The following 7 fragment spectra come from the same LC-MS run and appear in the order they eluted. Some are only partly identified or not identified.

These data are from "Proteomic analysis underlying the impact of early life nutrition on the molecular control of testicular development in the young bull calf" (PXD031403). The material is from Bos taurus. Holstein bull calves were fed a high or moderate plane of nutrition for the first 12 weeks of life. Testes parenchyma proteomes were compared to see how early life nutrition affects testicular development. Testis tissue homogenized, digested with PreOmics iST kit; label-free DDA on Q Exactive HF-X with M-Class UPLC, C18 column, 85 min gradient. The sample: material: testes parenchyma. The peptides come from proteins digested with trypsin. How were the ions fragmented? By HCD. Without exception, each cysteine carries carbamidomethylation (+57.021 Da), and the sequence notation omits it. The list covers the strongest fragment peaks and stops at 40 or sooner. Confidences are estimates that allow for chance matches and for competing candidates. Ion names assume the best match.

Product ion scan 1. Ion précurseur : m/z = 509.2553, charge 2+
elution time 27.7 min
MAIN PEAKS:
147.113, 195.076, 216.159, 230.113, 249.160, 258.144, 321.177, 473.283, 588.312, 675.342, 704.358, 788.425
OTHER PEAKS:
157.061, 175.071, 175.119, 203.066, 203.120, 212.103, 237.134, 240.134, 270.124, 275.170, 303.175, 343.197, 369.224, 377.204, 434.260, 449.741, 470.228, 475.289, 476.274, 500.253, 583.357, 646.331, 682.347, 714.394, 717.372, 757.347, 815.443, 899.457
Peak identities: y1 (147.113), y5 (583.357), y6 (714.394), y7 (815.443), b2 (203.066), a2 (175.071), precursor-18^2+ (500.253)
Potential peptides:
  SDTMSHLVK (confidence 90%)
Modifications: none | Calculated monoisotopic mass: 1016.4961 Da | Observed mass: 1016.496 Da

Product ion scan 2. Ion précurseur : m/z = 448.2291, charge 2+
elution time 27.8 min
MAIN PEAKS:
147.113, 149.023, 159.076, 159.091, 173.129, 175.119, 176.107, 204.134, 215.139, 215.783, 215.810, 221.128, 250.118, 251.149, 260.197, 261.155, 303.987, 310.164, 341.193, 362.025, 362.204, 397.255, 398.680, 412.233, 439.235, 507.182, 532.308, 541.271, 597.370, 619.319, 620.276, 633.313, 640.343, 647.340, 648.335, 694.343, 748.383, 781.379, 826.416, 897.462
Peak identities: y1 (147.113), y2 (261.155), y3 (362.204), y5 (532.308), y6 (647.340), y7 (748.383), a2 (221.128)
Potential peptides:
  FTDGITNK (confidence 99%)
Modifications: none | Calculated monoisotopic mass: 894.4447 Da | Observed mass: 894.444 Da
Apparently also in the isolation window: ASNGDAWVEAHGK, charge 3, m/z 447.88; its peaks: b2 (159.076), y2 (204.134), y3 (341.193), y4 (412.233), y5 (541.271), y6 (640.343), y7 (826.416), y8 (897.462)

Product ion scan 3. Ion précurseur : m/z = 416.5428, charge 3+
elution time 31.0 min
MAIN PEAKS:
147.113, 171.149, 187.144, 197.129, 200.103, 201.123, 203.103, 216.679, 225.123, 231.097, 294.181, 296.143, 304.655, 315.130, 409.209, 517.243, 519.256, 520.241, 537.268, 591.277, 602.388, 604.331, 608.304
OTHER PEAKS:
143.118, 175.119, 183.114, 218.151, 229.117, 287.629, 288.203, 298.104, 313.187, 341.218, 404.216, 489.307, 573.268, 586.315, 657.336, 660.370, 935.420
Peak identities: y1 (147.113), y5 (660.370), y8^2+ (517.243), b2-18 (197.129), a2 (187.144)
Potential peptides:
  TIDEELERDK (confidence 90%)
Modifications: none | Calculated monoisotopic mass: 1246.6041 Da | Observed mass: 1246.607 Da

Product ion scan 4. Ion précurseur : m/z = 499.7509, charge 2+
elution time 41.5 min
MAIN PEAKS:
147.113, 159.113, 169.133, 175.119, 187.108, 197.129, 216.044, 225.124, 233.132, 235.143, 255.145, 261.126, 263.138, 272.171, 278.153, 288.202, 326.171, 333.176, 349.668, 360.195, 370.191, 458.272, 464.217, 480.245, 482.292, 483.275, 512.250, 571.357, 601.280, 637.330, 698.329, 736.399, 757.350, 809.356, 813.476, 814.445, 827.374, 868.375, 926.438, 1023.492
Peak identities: y1 (147.113), y3 (333.176), y4 (480.245), y6 (757.350), y7-17 (868.375), b2-17 (225.124)
Potential peptides:
  LQNYFGEK (confidence 90%)
Modifications: none | Calculated monoisotopic mass: 997.4869 Da | Observed mass: 997.487 Da
Apparently also in the isolation window: M(+15.99)IVDPVEPHGEMK, charge 3, m/z 499.91; its peaks: b2 (261.126), y2 (278.153), b3 (360.195), y4 (464.217), y5 (601.280), y6 (698.329), y7 (827.374), y8 (926.438), y9 (1023.492)

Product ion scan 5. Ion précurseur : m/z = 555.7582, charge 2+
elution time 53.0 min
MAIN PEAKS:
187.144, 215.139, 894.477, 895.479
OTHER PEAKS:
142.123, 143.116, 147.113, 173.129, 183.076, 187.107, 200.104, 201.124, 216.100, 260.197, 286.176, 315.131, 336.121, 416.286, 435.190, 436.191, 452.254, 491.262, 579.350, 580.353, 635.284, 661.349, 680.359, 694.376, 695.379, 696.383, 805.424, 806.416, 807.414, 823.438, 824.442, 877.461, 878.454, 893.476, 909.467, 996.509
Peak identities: y1 (147.113)
Potential peptides:
  DPAFFSSPDK (confidence 60%)
  other (confidence 40%)
Observed mass: 1109.502 Da
Apparently also in the isolation window: TIAQDYGVLK, charge 2, m/z 554.30; its peaks: b2 (215.139), y2 (260.197), b3 (286.176), y4 (416.286), y5 (579.350), y6 (694.376), y8 (893.476)

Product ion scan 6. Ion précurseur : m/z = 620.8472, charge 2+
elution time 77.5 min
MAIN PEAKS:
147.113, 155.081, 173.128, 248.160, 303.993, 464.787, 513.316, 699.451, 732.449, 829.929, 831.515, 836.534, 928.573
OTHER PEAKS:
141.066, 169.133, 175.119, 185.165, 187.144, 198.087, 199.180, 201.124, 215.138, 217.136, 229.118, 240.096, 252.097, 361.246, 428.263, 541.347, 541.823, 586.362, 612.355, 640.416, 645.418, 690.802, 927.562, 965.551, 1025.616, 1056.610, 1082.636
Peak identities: y1 (175.119), y5 (586.362), y6 (699.451), y8 (927.562), y9 (1056.610)
Potential peptides:
  SPEEVLALVQR (confidence 90%)
Modifications: none | Calculated monoisotopic mass: 1239.6823 Da | Observed mass: 1239.680 Da

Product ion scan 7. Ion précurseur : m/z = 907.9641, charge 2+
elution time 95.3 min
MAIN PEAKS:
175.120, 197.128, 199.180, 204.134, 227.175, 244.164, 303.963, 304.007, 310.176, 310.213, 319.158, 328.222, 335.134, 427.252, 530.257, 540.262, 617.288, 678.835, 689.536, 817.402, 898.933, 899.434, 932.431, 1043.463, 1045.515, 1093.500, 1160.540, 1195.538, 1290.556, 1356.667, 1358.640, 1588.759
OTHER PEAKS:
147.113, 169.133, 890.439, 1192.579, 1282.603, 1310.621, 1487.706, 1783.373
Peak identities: y1 (175.120), y4 (530.257), y5 (617.288), y7 (817.402), y8 (932.431), y9 (1045.515), y10 (1160.540), y12 (1356.667), y12^2+ (678.835), y13 (1487.706), y14 (1588.759), b2 (227.175), b3 (328.222), b3-18 (310.213), a2 (199.180), int PV-28 (169.133), int PV (197.128), int PVDLD (540.262)
Potential peptides:
  ILTMPVDLDSLSPEER (confidence 99%)
Modifications: none | Calculated monoisotopic mass: 1813.9132 Da | Observed mass: 1813.914 Da